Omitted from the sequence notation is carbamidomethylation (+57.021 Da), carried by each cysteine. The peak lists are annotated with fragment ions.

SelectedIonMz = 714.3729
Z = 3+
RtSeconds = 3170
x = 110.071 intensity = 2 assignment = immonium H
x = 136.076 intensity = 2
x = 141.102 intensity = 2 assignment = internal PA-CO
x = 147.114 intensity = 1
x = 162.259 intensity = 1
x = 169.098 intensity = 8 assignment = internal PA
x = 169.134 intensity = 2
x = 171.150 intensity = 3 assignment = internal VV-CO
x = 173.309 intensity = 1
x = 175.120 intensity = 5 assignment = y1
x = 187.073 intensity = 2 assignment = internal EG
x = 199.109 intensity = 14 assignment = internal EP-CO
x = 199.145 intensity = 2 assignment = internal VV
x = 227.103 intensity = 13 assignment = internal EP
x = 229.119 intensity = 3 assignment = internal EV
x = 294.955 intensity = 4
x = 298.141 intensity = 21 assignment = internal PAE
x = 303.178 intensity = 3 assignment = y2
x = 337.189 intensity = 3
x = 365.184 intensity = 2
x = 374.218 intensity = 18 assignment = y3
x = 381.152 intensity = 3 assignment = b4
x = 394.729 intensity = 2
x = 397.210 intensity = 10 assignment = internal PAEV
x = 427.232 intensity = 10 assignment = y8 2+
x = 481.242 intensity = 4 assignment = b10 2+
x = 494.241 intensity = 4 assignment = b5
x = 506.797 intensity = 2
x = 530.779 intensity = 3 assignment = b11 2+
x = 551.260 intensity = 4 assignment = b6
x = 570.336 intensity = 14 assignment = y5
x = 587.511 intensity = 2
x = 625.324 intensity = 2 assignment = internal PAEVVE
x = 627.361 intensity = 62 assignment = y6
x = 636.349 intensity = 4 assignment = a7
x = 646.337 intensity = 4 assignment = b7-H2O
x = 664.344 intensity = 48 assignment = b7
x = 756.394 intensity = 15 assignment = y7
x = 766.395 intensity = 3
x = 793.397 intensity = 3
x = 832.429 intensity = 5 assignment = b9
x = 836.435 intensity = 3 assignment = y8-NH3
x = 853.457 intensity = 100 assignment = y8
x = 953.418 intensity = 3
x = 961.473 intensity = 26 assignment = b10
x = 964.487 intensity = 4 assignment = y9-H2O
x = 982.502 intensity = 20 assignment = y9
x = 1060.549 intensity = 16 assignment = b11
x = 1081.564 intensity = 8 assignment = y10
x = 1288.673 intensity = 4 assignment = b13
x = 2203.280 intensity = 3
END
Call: GDHALGLPAEVVEPEGPVAQR (firm, 99%)
Source protein: KIF-binding protein (KIFBP, Q96EK5)
Position in protein: 70-90
Taxon: Homo sapiens
Precursor neutral mass: 2140.097 Da
Order not shown by the fragments: G1-A4, P8-A9, P17-V18

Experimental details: The sample material stems from Homo sapiens. The spectra were recorded with HCD fragmentation.